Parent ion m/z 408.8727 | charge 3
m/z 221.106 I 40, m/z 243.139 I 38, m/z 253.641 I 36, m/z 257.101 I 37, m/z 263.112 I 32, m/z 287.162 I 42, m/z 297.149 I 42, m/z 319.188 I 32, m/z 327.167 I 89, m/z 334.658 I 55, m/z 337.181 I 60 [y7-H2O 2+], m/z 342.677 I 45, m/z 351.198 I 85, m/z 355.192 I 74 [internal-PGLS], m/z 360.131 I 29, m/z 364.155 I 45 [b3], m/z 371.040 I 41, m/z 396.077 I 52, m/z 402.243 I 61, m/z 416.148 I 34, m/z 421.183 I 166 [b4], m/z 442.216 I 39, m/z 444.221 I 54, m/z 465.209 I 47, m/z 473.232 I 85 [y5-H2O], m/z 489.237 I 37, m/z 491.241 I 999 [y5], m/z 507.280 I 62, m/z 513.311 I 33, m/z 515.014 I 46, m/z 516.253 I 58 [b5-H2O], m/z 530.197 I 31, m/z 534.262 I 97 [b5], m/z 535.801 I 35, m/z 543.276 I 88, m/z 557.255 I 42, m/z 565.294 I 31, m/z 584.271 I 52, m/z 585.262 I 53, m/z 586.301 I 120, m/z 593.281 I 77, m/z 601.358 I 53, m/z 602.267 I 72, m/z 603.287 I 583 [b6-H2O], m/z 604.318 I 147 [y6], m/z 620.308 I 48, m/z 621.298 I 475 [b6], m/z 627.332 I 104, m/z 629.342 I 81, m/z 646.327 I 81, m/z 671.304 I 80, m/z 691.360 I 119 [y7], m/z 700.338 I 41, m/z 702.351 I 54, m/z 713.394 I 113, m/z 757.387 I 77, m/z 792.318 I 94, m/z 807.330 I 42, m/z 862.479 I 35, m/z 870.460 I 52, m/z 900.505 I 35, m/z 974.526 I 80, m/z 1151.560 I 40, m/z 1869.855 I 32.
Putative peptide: EHPGLSIGDTAK
ID confidence: 0.85
Other possibilities: other 0.15
Chemical formula: C52H85N15O19
Precursor mass error: -15.0 ppm
Share of listed intensity explained: 50%
Backbone bonds with an ion: 5 of 11
Measured neutral mass: 1223.596 Da

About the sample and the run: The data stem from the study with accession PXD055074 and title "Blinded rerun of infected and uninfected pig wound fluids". The sample originates from Sus scrofa domesticus. Blinded re-analysis of 12 day-1 wound fluid samples from minipig partial thickness wounds that were infected with Staphylococcus aureus, Pseudomonas aeruginosa, or left uninfected (4 per group), to test whether the peptide extraction and LC-MS/MS peptidomics workflow is reproducible. Sample order was randomized and the key kept secret. Digestion: trypsin. Acquisition instrument: timsTOF HT.